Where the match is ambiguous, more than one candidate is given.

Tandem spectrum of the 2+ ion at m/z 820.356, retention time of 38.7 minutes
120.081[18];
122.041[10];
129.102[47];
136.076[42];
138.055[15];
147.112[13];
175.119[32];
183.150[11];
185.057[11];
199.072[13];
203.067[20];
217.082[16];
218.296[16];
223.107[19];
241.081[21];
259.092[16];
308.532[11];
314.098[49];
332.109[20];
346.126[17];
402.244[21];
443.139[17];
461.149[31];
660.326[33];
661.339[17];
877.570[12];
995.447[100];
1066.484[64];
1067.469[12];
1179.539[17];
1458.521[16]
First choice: DSEELAGYDEEQVR [high]
Molecular formula: C67H102N18O30
Explained intensity: 69%
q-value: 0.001
Precursor neutral mass: 1638.697 Da
Stretches of unproven order: D1-S2, G7-D9, Q12-V13
Matched peaks: 175.12 -> y1, 402.24 -> y3, 660.33 -> y5, 995.45 -> y8, 1066.48 -> y9, 203.07 -> b2, 332.11 -> b3, 461.15 -> b4, 185.06 -> b2-18, 314.10 -> b3-18, 443.14 -> b4-18, 199.07 -> internal-SE-18, 217.08 -> internal-SE, 241.08 -> internal-EE-18, 259.09 -> internal-EE, 346.13 -> internal-SEE, 136.08 -> imm. Y

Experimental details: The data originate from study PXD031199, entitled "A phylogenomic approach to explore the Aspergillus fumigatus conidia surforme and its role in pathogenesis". Experimental condition: material: conidial surface peptides (trypsin shaving); medium: potato dextrose agar. Digestion of the proteins employed trypsin. Run on Q Exactive HF.